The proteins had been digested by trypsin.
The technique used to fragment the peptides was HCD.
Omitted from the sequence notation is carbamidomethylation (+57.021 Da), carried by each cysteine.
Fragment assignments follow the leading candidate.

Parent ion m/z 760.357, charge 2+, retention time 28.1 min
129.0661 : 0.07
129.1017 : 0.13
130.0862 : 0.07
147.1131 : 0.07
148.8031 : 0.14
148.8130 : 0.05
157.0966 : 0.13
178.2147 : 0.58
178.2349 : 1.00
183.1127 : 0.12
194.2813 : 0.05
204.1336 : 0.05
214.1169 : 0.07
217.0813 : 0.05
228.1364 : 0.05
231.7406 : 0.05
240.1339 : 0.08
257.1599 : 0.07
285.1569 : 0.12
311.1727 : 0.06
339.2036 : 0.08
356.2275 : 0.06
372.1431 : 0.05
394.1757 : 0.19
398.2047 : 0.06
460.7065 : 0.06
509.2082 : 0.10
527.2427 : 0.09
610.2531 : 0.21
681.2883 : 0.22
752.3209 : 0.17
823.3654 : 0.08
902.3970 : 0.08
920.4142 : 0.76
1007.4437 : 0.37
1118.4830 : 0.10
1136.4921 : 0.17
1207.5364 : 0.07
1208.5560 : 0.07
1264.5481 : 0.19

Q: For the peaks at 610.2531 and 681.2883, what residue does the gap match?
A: The observed gap, 71.0352, agrees with the residue mass of alanine (A), 71.0371.

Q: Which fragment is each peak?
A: 129.0661 = GA internal | 129.1017 = a_2 | 130.0862 = y_1-NH3 | 147.1131 = y_1 | 157.0966 = b_2 | 214.1169 = GVG internal | 217.0813 = ES internal | 228.1364 = VGA internal | 240.1339 = PAA internal | 285.1569 = GVGA internal | 311.1727 = PAAA internal | 394.1757 = y_3 | 460.7065 = y_9^2+ | 509.2082 = y_4 | 527.2427 = PAAATD internal | 610.2531 = y_5 | 681.2883 = y_6 | 752.3209 = y_7 | 823.3654 = y_8 | 902.3970 = y_9-H2O | 920.4142 = y_9 | 1007.4437 = y_10 | 1118.4830 = y_11-H2O | 1136.4921 = y_11 | 1207.5364 = y_12 | 1264.5481 = y_13

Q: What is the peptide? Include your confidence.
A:
#1 VGVGAESPAAATDCSK	near certain

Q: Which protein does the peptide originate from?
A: Dentin sialophosphoprotein-like protein (T5N23_120, Q9M1S4), residues 394 to 409; it is shared, with other genes numbering 2.